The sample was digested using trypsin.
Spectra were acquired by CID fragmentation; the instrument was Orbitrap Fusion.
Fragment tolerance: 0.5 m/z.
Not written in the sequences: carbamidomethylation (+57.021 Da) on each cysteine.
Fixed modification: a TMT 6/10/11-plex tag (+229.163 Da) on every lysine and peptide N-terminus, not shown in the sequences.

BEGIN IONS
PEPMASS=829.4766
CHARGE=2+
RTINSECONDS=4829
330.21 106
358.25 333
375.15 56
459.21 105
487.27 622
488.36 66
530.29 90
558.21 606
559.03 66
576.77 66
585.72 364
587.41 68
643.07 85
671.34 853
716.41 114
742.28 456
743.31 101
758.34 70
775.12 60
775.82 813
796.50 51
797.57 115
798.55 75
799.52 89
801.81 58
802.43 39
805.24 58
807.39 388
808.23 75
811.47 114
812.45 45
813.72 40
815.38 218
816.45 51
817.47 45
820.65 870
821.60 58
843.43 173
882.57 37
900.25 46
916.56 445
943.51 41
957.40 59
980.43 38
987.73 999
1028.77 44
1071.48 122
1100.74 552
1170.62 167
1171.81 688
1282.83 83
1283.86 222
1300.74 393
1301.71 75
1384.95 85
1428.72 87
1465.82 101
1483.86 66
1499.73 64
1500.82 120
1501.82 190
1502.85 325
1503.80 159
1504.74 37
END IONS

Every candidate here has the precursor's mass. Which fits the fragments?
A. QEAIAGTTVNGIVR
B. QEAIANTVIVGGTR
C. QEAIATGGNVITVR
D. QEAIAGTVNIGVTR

It is C, QEAIATGGNVITVR. How many b and y ions match? 16 for A, 14 for B, 23 for C and 17 for D.

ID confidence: confident
Annotation: {"330.21": "a1", "358.25": "b1", "375.15": "y3", "459.21": "a2", "487.27": "b2", "530.29": "a3", "558.21": "b3", "559.03": "b3 M+1", "587.41": "y5", "671.34": "b4", "742.28": "b5", "743.31": "b5 M+1", "758.34": "y7", "797.57": "y8-H2O", "815.38": "y8", "816.45": "y8 M+1", "820.65": "prec-H2O++", "843.43": "b6", "882.57": "b7-H2O", "916.56": "y9", "957.40": "b8", "987.73": "y10", "1071.48": "b9", "1100.74": "y11", "1170.62": "b10", "1171.81": "y12", "1282.83": "y13-H2O", "1283.86": "b11", "1300.74": "y13", "1301.71": "y13 M+1", "1384.95": "b12", "1465.82": "b13-H2O", "1483.86": "b13"}